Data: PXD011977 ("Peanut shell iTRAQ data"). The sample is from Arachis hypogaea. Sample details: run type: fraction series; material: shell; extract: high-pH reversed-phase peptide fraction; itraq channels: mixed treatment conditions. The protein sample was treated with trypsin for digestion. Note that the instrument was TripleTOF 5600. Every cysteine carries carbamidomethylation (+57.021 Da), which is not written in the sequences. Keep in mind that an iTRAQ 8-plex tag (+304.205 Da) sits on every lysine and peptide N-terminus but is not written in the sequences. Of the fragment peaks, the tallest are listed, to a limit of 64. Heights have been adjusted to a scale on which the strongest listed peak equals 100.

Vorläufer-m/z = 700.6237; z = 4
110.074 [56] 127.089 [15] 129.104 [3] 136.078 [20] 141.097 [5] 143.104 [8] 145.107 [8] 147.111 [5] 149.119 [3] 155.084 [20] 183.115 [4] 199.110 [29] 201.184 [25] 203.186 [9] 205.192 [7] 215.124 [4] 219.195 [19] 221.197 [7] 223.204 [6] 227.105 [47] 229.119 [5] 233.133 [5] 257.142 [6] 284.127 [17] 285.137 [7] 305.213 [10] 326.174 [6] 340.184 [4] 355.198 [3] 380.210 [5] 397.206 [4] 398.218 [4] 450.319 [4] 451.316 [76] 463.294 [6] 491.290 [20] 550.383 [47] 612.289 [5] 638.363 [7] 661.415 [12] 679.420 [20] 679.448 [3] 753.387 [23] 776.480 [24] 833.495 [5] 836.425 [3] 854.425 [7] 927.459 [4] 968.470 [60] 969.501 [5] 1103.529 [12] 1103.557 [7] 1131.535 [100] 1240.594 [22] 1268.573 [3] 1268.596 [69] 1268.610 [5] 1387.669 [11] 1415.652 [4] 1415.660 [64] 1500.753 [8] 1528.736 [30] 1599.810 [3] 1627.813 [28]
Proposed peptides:
- WFDTNYHFIVPELGPEVK [almost certain, 99%]
Precursor error: -8.4 ppm
Intensity explained: 70%
Bond coverage: 16 of 17
Neutral mass: 2798.466 Da
Order taken from the database: P11-E12
Peak assignments: H immonium = 110.07 | Y immonium = 136.08 | internal-EV = 229.12 | whole tag = 305.21 | internal-PEL = 340.18 | internal-PELG = 397.21 | internal-HFI = 398.22 | y1 = 451.32 | a1 = 463.29 | b1 = 491.29 | y2 = 550.38 | b2 = 638.36 | y3-H2O = 661.42 | y3 = 679.42 | b3 = 753.39 | y4 = 776.48 | y5 = 833.50 | b4-H2O = 836.43 | b4 = 854.43 | b12 2+ = 927.46 | b5 = 968.47 | b6 = 1131.54 | a7 = 1240.59 | b7 = 1268.60 | a8 = 1387.67 | b8 = 1415.66 | a9 = 1500.75 | b9 = 1528.74 | a10 = 1599.81 | b10 = 1627.81